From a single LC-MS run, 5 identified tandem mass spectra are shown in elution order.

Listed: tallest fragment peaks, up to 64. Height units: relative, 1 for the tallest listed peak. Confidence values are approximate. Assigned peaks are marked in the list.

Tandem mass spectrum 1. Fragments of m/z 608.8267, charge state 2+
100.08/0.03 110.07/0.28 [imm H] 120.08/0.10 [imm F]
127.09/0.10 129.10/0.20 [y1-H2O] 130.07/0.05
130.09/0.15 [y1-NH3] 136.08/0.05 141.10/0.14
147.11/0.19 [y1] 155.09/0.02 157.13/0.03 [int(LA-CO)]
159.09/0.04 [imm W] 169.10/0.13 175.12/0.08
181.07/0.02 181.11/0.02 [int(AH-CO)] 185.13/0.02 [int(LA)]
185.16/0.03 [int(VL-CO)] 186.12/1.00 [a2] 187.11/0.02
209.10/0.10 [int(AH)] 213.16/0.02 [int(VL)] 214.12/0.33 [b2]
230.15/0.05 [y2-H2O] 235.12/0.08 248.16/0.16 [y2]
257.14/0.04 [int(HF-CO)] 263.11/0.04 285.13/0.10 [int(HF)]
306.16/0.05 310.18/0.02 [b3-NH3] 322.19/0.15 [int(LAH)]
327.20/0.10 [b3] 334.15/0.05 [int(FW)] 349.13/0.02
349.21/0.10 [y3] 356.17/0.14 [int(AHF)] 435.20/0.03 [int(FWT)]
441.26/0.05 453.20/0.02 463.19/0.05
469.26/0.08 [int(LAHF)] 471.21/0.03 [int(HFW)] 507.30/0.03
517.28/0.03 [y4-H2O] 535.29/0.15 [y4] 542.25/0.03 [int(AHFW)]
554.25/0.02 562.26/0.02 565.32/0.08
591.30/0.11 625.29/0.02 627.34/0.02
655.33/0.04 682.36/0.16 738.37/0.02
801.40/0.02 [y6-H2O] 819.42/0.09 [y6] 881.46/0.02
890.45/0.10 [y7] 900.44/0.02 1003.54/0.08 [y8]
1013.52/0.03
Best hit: NVLAHFWTTK
Conf.: secure, 99%

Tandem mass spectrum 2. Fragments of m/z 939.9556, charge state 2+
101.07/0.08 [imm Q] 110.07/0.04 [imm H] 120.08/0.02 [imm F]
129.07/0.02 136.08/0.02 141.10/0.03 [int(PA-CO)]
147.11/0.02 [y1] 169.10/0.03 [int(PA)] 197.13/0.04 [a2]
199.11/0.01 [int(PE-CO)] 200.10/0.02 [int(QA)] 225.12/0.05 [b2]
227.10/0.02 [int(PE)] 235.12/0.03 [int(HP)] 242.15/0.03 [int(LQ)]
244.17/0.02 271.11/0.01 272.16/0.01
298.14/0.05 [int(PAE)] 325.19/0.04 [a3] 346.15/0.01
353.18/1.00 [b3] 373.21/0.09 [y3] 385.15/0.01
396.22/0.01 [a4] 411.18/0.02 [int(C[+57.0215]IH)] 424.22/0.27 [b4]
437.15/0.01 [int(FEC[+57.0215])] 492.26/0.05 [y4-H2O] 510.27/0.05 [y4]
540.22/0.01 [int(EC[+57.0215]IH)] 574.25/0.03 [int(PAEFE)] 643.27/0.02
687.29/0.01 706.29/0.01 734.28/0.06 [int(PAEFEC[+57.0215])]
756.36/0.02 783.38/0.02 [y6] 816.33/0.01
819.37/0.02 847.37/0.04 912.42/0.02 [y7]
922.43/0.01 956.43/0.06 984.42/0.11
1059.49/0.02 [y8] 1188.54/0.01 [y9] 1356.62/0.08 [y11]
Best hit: [-17.0265]-QLQAVPAEFEC[+57.0215]IHPEK
Conf.: secure, 99%

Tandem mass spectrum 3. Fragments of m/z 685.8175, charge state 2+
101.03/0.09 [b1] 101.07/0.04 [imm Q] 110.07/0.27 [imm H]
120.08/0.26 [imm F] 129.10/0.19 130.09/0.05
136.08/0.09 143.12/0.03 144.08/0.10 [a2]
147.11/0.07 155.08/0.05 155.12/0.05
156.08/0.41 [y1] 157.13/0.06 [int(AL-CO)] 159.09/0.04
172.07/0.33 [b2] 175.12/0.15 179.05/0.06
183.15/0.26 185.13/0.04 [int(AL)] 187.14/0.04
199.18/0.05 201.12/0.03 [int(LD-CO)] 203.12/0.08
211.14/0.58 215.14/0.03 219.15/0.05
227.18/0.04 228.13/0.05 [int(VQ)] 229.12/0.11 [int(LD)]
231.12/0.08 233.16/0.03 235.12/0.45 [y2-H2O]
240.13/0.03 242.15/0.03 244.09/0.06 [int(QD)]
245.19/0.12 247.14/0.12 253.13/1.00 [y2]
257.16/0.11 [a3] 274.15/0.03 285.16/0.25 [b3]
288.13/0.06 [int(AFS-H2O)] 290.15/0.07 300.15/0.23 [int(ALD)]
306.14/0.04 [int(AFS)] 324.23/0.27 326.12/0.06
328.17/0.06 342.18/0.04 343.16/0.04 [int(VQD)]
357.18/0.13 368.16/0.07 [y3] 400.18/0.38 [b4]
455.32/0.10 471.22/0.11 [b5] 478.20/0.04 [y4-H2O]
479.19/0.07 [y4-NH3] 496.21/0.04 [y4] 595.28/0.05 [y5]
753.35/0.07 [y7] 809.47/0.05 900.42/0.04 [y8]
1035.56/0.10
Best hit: [+43.0058]-GALDAFSAVQDPH
Conf.: secure, 99%

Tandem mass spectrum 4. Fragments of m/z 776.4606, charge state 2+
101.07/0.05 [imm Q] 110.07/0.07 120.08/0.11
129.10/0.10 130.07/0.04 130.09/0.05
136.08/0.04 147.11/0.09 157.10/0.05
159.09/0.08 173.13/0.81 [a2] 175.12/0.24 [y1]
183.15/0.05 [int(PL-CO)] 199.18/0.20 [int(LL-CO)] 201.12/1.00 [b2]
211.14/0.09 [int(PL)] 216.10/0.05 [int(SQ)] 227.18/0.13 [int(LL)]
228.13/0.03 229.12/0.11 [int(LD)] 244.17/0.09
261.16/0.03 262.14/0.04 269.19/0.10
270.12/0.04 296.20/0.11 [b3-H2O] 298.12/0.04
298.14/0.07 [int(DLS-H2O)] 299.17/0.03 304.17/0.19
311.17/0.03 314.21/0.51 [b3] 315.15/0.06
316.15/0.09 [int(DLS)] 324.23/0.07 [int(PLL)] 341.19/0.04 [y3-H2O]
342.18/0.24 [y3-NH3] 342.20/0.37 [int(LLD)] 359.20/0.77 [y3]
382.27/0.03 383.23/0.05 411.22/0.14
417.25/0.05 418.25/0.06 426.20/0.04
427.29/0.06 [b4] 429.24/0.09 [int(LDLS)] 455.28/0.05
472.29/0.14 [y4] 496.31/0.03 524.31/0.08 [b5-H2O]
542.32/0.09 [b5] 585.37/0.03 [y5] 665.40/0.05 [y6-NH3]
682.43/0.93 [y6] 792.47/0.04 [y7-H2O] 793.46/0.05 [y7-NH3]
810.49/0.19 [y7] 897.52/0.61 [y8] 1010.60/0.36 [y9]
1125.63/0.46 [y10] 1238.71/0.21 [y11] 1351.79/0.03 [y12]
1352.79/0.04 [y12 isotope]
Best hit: SLLLDLSQPLLPSR
Conf.: secure, 99%

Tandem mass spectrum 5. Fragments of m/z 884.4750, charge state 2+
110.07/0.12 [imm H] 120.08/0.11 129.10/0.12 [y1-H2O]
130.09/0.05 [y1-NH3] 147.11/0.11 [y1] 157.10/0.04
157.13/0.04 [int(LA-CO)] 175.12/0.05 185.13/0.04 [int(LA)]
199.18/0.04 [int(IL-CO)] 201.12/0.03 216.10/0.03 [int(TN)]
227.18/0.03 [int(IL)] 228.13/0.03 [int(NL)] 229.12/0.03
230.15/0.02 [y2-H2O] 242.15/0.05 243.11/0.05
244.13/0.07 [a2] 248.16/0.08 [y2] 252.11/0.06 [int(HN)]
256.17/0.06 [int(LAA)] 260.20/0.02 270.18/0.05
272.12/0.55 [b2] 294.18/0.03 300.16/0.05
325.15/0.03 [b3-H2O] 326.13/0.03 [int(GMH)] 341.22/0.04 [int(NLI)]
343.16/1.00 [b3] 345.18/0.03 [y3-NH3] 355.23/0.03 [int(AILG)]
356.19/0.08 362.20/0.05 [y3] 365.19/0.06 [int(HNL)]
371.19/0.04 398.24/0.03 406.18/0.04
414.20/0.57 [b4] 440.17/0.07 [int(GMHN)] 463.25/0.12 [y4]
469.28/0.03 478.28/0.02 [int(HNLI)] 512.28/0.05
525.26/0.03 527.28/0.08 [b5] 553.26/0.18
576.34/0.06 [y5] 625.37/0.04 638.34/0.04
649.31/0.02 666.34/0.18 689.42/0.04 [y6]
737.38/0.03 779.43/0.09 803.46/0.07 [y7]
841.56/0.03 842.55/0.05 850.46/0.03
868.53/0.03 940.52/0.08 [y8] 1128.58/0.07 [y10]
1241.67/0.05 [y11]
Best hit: [+43.0058]-DLAAILGMHNLITNTK
Conf.: secure, 99%

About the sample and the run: Species: Homo sapiens. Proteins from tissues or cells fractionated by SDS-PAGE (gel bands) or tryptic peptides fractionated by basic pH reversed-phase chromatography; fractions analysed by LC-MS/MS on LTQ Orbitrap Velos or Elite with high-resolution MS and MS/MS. Sample conditions: clinical group: histologically normal; time: adult; material: monocytes; extract: basic reversed-phase peptide fractionation; method: basic reversed-phase fractionation, LTQ Orbitrap Velos; fraction: 03. Fragmentation mode: HCD.